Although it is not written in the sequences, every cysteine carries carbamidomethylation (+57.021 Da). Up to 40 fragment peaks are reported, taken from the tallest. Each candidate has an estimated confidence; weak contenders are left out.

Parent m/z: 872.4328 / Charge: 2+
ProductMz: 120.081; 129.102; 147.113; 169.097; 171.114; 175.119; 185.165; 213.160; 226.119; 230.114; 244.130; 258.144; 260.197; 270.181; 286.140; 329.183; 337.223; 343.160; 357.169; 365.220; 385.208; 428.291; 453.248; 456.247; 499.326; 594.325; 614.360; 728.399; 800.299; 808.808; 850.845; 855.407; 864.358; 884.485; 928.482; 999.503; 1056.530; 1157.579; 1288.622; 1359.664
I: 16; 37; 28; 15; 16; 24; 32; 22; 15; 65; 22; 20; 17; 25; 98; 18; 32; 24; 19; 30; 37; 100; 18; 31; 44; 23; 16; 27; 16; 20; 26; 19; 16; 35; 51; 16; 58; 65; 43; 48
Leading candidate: GDIVAMTGDGVNDAPALK
Probability: 0.99
PTMs: none
Elemental formula: C73H122N20O27S
Calculated mass: 1742.8509 Da
Mass error: +0.1 ppm
Precursor neutral mass: 1742.851 Da
Residues whose order the peaks leave open: G1-I3, G10-V11, P15-A16
Fragment assignments: 129.102 y1-H2O; 147.113 y1; 169.097 int(AP); 171.114 int(VA); 185.165 int(IV-CO); 213.160 int(IV); 258.144 a3; 260.197 y2; 286.140 b3; 385.208 b4; 428.291 y4; 456.247 b5; 499.326 y5; 614.360 y6; 728.399 y7; 884.485 y9; 999.503 y10; 1056.530 y11; 1157.579 y12; 1288.622 y13; 1359.664 y14

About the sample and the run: The specimen is from Sporothrix sp. The proteins underwent trypsin digestion. Acquired on Orbitrap Exploris 480 with HCD.